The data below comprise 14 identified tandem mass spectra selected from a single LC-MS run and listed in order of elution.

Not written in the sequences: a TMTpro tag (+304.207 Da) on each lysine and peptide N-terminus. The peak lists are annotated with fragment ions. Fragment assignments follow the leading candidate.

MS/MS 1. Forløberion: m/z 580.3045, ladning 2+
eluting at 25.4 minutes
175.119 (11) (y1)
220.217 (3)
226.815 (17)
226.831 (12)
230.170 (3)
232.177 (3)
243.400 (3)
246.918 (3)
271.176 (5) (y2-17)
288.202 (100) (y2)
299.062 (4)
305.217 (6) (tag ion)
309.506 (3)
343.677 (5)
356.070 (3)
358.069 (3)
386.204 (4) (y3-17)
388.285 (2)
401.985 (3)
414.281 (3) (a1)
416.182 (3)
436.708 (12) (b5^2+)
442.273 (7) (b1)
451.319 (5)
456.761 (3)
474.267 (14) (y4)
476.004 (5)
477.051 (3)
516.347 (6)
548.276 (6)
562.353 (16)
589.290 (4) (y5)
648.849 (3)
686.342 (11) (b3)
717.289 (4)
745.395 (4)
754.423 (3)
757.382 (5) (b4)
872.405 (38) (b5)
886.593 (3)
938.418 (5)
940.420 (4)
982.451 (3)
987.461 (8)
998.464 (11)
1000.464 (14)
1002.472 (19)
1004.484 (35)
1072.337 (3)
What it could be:
1) HEDADLR	99%
Monoisotopic mass: 1158.5954 Da
Intensity explained: 49%
Backbone bonds with an ion: 6 of 6
Measured neutral mass: 1158.594 Da

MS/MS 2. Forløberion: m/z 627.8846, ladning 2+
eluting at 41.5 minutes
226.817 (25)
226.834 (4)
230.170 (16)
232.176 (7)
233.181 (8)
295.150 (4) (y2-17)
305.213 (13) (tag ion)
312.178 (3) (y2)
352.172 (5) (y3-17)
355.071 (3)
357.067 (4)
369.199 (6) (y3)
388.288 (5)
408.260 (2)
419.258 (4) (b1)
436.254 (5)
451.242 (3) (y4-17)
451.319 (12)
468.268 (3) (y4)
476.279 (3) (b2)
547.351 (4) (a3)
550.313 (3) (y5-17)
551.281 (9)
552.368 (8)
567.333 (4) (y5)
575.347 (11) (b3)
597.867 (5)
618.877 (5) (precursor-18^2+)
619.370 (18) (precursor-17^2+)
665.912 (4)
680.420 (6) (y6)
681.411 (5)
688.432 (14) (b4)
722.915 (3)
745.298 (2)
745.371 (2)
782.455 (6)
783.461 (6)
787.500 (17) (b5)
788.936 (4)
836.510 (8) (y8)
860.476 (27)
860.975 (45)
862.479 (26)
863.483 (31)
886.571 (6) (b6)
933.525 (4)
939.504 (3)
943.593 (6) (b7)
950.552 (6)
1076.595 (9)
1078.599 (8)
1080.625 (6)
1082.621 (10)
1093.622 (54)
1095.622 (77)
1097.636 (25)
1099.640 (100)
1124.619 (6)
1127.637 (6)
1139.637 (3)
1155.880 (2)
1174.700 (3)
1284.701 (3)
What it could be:
1) NGVIVVGHR	99%
Monoisotopic mass: 1253.7529 Da
Intensity explained: 19%
Backbone bonds with an ion: 7 of 8
Measured neutral mass: 1253.755 Da

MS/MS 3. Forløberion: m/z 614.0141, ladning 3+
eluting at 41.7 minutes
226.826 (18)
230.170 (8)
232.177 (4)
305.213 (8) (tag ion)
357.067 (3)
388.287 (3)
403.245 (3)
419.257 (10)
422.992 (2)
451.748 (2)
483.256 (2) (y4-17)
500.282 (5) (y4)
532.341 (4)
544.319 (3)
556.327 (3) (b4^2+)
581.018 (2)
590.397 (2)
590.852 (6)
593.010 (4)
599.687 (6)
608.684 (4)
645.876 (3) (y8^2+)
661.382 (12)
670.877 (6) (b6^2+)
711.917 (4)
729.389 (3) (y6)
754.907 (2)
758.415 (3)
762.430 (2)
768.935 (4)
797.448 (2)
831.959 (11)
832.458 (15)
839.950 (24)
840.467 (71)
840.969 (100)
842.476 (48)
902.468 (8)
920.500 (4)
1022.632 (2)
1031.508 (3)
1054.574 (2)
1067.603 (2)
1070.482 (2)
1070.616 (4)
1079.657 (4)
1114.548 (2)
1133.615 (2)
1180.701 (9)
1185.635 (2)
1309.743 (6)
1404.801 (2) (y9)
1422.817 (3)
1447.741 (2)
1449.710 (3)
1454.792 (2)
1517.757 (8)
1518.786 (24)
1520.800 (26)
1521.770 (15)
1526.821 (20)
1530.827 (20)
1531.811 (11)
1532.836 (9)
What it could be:
1) MNKETQPIDR	90%
Monoisotopic mass: 1839.0170 Da
Intensity explained: 5%
Backbone bonds with an ion: 4 of 9
Measured neutral mass: 1839.020 Da

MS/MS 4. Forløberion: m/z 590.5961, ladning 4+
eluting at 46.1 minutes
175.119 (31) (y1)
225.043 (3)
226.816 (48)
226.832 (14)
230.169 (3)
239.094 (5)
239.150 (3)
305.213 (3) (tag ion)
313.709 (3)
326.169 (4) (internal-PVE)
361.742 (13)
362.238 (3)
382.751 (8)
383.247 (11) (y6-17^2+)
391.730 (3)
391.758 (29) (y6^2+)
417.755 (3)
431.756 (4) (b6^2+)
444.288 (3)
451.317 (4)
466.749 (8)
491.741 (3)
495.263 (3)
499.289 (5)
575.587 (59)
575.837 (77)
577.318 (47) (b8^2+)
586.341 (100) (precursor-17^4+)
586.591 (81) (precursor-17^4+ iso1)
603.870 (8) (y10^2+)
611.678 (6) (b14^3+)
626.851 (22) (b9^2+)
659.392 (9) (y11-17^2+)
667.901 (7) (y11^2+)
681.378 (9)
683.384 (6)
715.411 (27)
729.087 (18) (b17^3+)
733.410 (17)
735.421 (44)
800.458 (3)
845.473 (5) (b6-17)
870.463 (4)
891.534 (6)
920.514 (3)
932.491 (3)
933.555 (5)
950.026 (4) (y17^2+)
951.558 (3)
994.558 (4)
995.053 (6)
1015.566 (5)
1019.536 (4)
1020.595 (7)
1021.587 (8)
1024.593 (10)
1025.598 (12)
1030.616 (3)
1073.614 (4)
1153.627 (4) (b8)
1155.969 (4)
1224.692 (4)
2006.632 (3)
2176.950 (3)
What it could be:
1) RVGGSTYQVPVEVRPVRR	90%
Monoisotopic mass: 2358.3569 Da
Intensity explained: 45%
Backbone bonds with an ion: 8 of 17
Measured neutral mass: 2358.355 Da

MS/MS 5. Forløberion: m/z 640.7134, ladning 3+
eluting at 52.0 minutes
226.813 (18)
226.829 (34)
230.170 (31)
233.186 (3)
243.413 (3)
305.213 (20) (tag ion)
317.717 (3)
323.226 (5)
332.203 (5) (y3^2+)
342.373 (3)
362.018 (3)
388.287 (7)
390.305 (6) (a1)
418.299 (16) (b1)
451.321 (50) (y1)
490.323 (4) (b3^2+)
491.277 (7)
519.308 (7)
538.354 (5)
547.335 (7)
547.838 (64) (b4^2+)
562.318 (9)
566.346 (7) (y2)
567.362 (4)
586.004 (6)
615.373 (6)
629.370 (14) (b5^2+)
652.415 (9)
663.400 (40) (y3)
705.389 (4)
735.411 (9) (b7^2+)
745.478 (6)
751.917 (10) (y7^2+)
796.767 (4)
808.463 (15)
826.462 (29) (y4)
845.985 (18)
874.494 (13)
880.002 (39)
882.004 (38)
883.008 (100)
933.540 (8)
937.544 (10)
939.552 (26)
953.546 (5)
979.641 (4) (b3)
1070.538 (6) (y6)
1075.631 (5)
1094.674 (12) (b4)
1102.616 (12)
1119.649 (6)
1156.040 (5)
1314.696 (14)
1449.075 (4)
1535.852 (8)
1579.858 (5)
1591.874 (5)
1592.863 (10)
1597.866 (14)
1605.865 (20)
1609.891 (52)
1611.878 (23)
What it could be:
1) LKEDYPDK	99%
Monoisotopic mass: 1919.1186 Da
Intensity explained: 32%
Backbone bonds with an ion: 7 of 7
Measured neutral mass: 1919.118 Da

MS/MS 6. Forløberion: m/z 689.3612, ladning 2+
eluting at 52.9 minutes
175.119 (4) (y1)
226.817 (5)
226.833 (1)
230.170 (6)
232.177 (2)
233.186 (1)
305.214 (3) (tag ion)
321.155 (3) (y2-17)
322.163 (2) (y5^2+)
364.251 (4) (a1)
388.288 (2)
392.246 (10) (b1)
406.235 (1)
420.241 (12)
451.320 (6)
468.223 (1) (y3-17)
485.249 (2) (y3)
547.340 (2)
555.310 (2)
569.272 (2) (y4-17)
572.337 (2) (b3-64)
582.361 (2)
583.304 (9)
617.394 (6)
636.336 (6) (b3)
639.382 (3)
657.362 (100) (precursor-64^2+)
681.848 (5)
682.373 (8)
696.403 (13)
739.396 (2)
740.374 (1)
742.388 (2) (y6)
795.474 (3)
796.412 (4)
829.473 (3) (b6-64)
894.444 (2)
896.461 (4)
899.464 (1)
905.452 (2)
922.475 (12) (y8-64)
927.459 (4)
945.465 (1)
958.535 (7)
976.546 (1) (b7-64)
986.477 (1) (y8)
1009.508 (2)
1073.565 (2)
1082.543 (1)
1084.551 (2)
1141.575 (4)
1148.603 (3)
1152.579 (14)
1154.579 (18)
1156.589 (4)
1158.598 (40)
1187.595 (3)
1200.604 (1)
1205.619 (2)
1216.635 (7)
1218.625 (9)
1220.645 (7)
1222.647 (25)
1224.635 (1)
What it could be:
1) SPM[+15.9949]VGTFYR	90%
Monoisotopic mass: 1376.7083 Da
Intensity explained: 37%
Backbone bonds with an ion: 5 of 8
Measured neutral mass: 1376.708 Da
Likely interfering peptide: DYVGGMK, charge 2, m/z 689.39; its peaks: 451.320 [y1], 582.361 [y2], 583.304 [b2], 639.382 [y3], 682.373 [b3], 696.403 [y4], 739.396 [b4], 795.474 [y5], 796.412 [b5], 927.459 [b6], 958.535 [y6]

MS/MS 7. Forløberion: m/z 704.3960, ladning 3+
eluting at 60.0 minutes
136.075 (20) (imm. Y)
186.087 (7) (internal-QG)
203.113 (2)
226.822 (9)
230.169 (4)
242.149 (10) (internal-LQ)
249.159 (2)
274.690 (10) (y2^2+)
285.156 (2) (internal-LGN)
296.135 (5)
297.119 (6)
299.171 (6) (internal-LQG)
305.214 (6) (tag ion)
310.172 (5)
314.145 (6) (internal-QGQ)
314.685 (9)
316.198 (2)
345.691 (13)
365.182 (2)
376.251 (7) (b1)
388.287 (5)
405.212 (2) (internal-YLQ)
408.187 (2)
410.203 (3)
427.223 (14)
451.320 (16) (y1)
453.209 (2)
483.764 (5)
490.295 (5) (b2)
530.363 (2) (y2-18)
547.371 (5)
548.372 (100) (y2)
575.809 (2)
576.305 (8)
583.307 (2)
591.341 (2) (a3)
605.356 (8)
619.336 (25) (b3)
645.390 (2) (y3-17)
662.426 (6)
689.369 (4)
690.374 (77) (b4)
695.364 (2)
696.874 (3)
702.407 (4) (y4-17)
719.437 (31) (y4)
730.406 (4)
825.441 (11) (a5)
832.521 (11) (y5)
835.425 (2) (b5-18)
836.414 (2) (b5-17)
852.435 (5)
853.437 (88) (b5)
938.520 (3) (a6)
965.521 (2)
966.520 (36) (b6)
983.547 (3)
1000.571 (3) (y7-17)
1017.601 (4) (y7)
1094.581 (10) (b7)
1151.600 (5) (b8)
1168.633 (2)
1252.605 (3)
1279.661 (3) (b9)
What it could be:
1) ANEAYLQGQLGNPK	99%
Monoisotopic mass: 2110.1668 Da
Intensity explained: 78%
Backbone bonds with an ion: 12 of 13
Measured neutral mass: 2110.166 Da

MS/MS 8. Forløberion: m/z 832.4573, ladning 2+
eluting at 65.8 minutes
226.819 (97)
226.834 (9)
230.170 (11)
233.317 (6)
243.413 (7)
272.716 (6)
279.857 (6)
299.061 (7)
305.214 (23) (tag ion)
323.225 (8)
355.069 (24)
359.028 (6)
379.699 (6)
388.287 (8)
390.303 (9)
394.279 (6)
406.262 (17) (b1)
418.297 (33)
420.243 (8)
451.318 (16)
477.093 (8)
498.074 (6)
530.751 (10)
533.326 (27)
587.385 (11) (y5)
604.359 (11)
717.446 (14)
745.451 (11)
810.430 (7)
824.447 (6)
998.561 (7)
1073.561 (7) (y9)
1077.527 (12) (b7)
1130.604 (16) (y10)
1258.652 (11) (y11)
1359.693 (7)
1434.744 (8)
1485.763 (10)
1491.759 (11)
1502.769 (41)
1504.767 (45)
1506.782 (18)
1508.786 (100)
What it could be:
1) TQGNWGEVVLTR	90%
Monoisotopic mass: 1662.9014 Da
Intensity explained: 14%
Backbone bonds with an ion: 4 of 11
Measured neutral mass: 1662.900 Da

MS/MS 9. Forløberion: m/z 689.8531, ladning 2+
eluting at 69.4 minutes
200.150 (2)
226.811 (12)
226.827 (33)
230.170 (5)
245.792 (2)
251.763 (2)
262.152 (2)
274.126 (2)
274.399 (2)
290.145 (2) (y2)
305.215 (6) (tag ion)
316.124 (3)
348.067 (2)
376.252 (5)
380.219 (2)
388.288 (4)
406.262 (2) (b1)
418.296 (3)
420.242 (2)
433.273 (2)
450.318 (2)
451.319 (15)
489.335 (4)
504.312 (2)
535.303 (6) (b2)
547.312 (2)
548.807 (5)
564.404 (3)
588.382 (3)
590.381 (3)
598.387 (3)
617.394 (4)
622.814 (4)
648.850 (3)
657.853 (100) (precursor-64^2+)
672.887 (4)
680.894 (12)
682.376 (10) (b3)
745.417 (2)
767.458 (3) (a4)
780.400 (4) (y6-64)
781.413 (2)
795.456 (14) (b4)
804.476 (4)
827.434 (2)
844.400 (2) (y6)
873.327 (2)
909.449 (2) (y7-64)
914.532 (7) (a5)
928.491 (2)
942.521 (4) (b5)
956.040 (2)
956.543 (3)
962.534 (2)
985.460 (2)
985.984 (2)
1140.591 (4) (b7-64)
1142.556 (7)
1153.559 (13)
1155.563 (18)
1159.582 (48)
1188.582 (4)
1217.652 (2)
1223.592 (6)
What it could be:
1) TEFLFM[+15.9949]DR	90%
Monoisotopic mass: 1377.6923 Da
Intensity explained: 38%
Backbone bonds with an ion: 6 of 7
Measured neutral mass: 1377.692 Da

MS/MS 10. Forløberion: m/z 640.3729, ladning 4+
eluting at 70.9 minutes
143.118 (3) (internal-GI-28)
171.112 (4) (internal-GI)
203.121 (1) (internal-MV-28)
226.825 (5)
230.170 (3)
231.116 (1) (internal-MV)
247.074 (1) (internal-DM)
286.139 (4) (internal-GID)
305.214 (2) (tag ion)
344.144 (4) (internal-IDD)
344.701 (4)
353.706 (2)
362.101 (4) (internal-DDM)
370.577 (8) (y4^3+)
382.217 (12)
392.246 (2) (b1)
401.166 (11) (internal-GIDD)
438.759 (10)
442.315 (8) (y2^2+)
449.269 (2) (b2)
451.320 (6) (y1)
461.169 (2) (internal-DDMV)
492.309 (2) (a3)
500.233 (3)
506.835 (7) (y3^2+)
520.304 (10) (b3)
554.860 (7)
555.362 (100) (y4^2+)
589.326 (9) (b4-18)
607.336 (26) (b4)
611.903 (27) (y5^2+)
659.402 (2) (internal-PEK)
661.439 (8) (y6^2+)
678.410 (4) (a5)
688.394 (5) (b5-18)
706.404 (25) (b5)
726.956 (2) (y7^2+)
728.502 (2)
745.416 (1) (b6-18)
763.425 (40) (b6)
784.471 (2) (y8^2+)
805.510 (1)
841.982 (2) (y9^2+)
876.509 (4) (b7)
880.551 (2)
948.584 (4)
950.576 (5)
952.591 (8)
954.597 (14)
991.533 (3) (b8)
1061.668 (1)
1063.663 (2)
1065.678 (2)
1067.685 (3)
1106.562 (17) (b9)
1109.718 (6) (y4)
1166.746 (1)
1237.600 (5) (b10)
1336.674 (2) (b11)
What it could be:
1) SGASVGIDDMVIPEKK	99%
Monoisotopic mass: 2557.4607 Da
Intensity explained: 81%
Backbone bonds with an ion: 15 of 15
Measured neutral mass: 2557.462 Da

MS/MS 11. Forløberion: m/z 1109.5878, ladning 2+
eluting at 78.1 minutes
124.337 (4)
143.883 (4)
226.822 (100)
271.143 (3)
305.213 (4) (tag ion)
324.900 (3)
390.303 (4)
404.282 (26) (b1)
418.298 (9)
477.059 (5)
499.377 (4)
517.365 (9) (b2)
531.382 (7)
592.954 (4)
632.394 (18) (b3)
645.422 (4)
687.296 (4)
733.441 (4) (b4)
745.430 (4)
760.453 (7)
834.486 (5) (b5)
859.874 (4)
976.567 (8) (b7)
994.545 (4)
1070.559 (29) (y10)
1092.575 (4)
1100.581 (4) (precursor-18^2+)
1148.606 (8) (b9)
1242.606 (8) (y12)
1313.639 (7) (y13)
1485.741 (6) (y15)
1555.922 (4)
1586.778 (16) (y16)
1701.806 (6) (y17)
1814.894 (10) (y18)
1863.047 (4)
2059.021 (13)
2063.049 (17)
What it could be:
1) VIDTTAAGDSFSAGYLAVR	90%
Monoisotopic mass: 2217.1602 Da
Intensity explained: 44%
Backbone bonds with an ion: 8 of 18
Measured neutral mass: 2217.161 Da

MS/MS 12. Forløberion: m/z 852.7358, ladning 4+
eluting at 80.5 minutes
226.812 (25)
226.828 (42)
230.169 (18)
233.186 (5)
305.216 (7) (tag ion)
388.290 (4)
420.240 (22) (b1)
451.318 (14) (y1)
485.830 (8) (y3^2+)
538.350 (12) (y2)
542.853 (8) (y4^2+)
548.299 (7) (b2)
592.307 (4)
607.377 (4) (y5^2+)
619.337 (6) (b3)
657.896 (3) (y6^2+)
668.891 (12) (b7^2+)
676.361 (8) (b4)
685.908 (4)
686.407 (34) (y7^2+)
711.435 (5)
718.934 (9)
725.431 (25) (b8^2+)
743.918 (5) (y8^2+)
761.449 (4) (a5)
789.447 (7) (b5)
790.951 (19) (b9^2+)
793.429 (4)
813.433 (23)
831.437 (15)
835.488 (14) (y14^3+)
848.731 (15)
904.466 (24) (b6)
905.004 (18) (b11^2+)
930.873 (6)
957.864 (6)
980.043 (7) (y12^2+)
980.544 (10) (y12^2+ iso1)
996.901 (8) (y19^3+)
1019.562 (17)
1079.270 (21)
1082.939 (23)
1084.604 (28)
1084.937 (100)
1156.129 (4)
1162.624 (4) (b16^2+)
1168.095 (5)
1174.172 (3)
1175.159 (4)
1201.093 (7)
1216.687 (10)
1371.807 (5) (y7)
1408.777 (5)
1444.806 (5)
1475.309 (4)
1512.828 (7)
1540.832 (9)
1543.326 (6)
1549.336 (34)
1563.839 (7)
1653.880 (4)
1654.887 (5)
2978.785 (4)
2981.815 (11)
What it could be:
1) DQAGIDKIMIDLDGTENKSK	99%
Monoisotopic mass: 3406.9124 Da
Intensity explained: 37%
Backbone bonds with an ion: 18 of 19
Measured neutral mass: 3406.914 Da

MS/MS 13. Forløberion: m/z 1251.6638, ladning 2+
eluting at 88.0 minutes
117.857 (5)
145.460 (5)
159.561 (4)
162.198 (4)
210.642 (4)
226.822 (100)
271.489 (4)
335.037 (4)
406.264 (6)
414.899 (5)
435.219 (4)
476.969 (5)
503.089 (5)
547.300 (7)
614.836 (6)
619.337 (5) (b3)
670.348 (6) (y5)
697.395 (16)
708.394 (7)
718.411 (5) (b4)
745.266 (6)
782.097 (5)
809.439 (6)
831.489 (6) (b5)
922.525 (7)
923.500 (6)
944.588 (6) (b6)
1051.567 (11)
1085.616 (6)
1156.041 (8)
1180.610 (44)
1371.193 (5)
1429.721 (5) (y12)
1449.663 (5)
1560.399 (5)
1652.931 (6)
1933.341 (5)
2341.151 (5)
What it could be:
1) DQAVLIEPFDTVTVQGFYR	90%
Monoisotopic mass: 2501.3127 Da
Intensity explained: 10%
Backbone bonds with an ion: 6 of 18
Measured neutral mass: 2501.313 Da

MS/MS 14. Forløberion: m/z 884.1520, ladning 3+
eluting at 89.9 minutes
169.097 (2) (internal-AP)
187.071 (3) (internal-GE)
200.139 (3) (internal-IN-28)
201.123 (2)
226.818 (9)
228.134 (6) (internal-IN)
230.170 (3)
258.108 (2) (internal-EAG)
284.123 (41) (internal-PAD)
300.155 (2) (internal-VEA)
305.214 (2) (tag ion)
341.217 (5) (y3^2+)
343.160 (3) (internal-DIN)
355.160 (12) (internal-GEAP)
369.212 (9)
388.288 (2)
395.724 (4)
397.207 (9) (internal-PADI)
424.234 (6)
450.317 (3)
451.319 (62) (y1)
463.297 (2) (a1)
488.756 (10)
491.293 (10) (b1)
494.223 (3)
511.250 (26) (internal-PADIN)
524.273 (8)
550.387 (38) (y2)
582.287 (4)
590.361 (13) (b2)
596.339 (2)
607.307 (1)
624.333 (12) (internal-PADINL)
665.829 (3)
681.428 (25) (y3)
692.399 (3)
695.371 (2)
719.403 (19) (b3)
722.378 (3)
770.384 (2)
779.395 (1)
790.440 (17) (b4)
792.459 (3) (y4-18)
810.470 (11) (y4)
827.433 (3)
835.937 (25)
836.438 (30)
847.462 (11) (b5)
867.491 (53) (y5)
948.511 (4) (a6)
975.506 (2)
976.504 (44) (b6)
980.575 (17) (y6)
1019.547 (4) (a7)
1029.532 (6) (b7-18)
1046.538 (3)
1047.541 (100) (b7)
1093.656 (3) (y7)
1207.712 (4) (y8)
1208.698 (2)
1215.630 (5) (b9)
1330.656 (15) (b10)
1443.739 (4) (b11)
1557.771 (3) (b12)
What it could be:
1) WVEAGEAPADINLLGEMVK	99%
Monoisotopic mass: 2649.4333 Da
Intensity explained: 81%
Backbone bonds with an ion: 17 of 18
Measured neutral mass: 2649.434 Da

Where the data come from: enzyme=trypsin. What were the spectra measured on? Orbitrap Fusion Lumos.